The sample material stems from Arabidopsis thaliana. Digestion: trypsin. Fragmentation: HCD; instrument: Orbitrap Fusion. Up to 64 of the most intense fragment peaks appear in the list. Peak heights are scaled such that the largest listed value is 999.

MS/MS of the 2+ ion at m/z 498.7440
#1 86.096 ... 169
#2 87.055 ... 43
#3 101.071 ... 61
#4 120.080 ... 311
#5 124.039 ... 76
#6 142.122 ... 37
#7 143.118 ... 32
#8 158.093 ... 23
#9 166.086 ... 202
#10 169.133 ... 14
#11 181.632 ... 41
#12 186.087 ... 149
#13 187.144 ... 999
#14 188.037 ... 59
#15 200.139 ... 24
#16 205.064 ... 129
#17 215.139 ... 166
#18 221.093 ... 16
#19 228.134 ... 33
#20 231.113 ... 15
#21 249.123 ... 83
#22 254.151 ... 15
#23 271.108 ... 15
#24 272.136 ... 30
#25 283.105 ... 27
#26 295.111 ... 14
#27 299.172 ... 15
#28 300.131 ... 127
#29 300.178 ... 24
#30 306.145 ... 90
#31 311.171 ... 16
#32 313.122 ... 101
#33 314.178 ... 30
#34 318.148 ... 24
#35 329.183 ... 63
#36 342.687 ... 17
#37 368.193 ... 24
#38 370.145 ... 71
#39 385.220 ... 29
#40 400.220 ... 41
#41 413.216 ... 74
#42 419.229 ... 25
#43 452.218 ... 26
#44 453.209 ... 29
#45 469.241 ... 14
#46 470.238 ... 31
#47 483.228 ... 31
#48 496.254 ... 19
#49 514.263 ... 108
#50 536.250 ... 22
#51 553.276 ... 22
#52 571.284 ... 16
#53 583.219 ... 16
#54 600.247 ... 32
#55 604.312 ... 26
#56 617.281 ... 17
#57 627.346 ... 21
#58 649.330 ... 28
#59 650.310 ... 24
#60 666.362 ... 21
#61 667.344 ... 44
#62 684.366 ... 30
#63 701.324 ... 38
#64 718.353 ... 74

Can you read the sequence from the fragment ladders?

With m/z 498.7440 and charge 2+, the precursor has a neutral mass of 995.473 Da.

We read the y series from the C-terminus, starting from water plus a proton (19.018):
y1 166.086: +147.068 = F
y2 313.122: +147.036 = M(+15.99)
y3 370.145: +57.023 = G
y4 483.228: +113.083 = L/I
Last y ion to whole peptide (MH+): 513.25 = a gap that this step does not resolve

Stepping through the b ions from the N-terminus, beginning from a proton (1.007):
b2 215.139: +214.132 = a gap consistent with L/I + T
b3 329.183: +114.044 = N
b4 400.220: +71.037 = A
b5 514.263: +114.043 = N
b6 627.346: +113.083 = L/I
b7 684.366: +57.020 = G
Step from the final b ion to the whole peptide (MH+ - H2O): 294.10 = a gap consistent with F + M(+15.99), or M + Y

What the steps support is {214.132}NANLGM(ox)F; they leave the rest open. L is written for L/I.

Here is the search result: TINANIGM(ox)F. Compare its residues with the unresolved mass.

- TI: calculated 214.132, observed 214.132
Calculated mass 995.475 Da; observed 995.473 Da.

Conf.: almost certain
Peak labels: 86.096 imm(L/I) | 87.055 imm(N) | 120.080 imm(F) | 158.093 internal-NA-CO | 166.086 y1 | 186.087 internal-NA | 187.144 a2 | 200.139 internal-IN-CO | 205.064 internal-GM(ox) | 215.139 b2 | 228.134 internal-IN | 249.123 y2-CH4SO | 295.111 y2-H2O | 299.172 internal-INA | 300.131 internal-NAN | 306.145 y3-CH4SO | 311.171 b3-H2O | 313.122 y2 | 318.148 internal-IGM(ox) | 329.183 b3 | 370.145 y3 | 400.220 b4 | 413.216 internal-INAN | 419.229 y4-CH4SO | 483.228 y4 | 496.254 b5-H2O | 514.263 b5 | 604.312 y6-CH4SO | 627.346 b6 | 666.362 b7-H2O | 667.344 b7-NH3 | 684.366 b7 | 718.353 y7-CH4SO